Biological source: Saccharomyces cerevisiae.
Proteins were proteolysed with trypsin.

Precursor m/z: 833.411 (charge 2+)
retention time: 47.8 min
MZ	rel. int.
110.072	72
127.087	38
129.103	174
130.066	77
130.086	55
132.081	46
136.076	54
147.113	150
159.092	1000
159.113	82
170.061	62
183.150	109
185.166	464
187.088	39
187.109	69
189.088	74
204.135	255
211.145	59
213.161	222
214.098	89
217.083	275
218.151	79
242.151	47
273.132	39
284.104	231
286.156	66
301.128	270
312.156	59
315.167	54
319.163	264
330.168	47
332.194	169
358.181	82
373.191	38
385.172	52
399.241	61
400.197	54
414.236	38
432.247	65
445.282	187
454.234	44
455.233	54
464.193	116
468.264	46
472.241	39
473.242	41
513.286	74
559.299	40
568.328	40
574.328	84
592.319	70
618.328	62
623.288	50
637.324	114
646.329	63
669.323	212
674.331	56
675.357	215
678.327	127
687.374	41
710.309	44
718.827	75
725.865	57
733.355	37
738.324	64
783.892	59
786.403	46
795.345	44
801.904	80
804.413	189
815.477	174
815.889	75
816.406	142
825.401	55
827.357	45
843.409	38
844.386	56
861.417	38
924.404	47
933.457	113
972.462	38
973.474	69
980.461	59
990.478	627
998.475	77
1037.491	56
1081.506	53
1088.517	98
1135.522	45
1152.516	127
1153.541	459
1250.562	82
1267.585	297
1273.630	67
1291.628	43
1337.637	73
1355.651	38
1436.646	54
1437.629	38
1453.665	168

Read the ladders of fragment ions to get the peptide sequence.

The neutral mass calculated from the precursor m/z 833.411 and charge 2+ is 1664.807 Da.

y series, read from the C-terminus, beginning at water plus a proton (19.018):
y1 147.113: +128.095 = K
y2 218.151: +71.038 = A
y3 332.194: +114.043 = N
y4 445.282: +113.088 = L/I
y 804.413: +359.131 = residues not identified by this step
y 933.457: +129.044 = E
y 990.478: +57.021 = G
y 1153.541: +163.063 = Y
y 1267.585: +114.044 = N
y 1453.665: +186.080 = W
Last y ion to whole peptide (MH+): 212.15 = perhaps L/I + V (order unknown)

b-ion ladder, read starting at the N-terminus, from a single proton (1.007):
b2 213.161: +212.154 = perhaps L/I + V (order unknown)
b3 399.241: +186.080 = W
b4 513.286: +114.045 = N

Partial sequence: {212.154}WNYGE{359.131}LNAK. Leu and Ile weigh the same, so both are written L.

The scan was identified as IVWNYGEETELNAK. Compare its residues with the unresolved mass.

212.154: IV, 212.152 by calculation
359.131: ETE, 359.133 by calculation
Total: 1664.805 Da calculated, 1664.807 Da from the precursor.

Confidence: firm
Fragment assignments: 129.103 y1-H2O | 130.086 y1-NH3 | 136.076 imm(Y) | 147.113 y1 | 159.092 imm(W) | 185.166 a2 | 213.161 b2 | 218.151 y2 | 286.156 VW internal | 315.167 y3-NH3 | 332.194 y3 | 399.241 b3 | 400.197 VWN internal | 445.282 y4 | 464.193 WNY internal | 513.286 b4 | 718.827 y12-NH3++ | 786.403 y7-H2O | 804.413 y7 | 933.457 y8 | 972.462 y9-H2O | 990.478 y9 | 1135.522 y10-H2O | 1153.541 y10 | 1250.562 y11-NH3 | 1267.585 y11 | 1436.646 y12-NH3 | 1453.665 y12